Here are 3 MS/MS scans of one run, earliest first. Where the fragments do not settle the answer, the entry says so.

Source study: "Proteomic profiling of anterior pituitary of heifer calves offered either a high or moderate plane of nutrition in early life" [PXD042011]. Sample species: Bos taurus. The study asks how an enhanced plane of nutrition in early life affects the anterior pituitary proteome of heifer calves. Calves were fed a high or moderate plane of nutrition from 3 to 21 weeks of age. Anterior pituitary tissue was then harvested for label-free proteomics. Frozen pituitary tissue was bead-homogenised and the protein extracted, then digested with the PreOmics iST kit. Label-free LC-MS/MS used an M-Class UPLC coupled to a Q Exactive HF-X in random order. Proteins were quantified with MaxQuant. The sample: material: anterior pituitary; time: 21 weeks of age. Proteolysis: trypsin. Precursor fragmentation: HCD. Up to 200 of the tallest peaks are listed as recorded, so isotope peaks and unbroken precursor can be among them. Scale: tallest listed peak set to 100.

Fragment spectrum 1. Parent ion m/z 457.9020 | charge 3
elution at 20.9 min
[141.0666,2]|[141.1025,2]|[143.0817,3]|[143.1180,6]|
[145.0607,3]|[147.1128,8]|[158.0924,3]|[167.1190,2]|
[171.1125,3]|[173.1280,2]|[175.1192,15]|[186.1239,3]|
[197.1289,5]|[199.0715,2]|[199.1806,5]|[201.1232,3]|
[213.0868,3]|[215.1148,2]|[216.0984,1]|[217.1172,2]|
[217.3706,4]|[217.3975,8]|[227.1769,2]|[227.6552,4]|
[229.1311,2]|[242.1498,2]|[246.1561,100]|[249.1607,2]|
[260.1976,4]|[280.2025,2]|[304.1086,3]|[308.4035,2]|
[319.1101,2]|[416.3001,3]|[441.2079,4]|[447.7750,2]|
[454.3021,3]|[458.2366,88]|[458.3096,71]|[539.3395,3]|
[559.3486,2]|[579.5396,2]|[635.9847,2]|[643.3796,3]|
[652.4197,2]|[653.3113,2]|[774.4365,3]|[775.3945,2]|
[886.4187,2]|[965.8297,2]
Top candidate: unidentified

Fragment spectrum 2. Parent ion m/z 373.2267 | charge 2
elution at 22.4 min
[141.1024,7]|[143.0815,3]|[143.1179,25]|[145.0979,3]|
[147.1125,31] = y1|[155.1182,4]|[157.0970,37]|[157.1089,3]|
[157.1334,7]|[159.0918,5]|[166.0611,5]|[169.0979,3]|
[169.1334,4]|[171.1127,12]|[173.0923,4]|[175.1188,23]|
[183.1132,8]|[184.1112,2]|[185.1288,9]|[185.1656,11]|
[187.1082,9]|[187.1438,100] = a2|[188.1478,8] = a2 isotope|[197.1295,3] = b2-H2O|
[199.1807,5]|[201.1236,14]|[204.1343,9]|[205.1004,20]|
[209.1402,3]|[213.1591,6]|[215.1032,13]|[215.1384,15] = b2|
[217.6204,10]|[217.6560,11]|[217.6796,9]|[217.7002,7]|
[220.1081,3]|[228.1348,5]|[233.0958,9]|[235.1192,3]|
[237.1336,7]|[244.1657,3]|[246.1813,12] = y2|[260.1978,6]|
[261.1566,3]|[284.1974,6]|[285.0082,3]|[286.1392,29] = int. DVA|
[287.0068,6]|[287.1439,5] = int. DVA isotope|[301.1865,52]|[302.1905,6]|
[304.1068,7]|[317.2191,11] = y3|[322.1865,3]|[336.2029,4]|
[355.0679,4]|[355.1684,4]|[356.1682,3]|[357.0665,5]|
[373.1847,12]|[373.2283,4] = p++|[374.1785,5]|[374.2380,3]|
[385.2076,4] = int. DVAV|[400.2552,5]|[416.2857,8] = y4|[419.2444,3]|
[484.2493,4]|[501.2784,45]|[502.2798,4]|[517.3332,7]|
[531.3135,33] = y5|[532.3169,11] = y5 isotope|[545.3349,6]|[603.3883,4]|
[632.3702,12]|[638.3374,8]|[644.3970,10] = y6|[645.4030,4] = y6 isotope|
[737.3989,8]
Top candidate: TLDVAVK (fairly confident, 90%)

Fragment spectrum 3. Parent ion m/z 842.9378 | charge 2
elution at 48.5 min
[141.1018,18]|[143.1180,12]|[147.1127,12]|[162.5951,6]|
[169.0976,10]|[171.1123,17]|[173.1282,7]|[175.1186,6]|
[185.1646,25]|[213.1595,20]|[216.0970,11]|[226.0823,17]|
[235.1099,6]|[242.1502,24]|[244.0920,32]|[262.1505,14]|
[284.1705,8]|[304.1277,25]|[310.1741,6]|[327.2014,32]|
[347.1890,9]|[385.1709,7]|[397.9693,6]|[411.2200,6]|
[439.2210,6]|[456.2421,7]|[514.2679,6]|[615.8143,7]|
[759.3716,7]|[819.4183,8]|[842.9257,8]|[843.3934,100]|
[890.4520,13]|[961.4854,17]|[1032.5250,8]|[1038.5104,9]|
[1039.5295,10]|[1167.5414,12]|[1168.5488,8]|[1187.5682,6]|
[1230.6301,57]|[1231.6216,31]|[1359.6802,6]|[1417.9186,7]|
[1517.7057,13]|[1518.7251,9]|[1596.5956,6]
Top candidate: unidentified